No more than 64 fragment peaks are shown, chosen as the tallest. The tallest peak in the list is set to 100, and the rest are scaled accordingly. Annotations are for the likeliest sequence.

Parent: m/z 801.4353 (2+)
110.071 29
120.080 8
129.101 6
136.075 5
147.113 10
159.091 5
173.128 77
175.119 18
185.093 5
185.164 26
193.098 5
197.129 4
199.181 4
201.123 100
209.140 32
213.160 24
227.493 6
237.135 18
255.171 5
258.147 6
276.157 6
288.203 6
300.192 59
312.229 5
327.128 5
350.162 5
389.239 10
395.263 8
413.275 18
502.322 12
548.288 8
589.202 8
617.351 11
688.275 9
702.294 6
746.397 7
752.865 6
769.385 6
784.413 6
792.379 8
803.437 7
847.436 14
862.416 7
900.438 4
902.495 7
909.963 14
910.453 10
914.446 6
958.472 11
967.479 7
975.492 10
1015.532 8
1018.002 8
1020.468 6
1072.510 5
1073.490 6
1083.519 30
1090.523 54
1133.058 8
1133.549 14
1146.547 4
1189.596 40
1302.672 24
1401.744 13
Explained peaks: y1 (147.113); y2 (276.157); y3 (389.239); y4 (502.322); y5 (617.351); y6 (746.397); y7 (847.436); y8 (975.492); y9 (1090.523); y10 (1189.596); y11 (1302.672); y12 (1401.744); b2 (201.123); b3 (300.192); b4 (413.275); y1-18 (129.101); y2-18 (258.147); y8-17 (958.472); y9-18 (1072.510); y9-17 (1073.490); b4-18 (395.263); b10-17 (1083.519); a2 (173.128); int VL-28 (185.164); int VL (213.160); int VVL (312.229)
Assignment: TVVLVDQTEDILEK - confident
PTMs: none
Theoretical neutral mass: 1600.8560 Da
Error: +0.0 ppm
Share of listed intensity explained: 64%
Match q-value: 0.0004
Observed mass: 1600.856 Da
Peptide ends: one end was not made by the enzyme

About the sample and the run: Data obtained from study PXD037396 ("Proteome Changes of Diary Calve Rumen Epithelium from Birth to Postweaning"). This sample is of Bos taurus origin. Experimental condition: strain: Holstein; material: rumen epithelium. Digested with trypsin. Spectra from Q Exactive HF, fragmentation method HCD.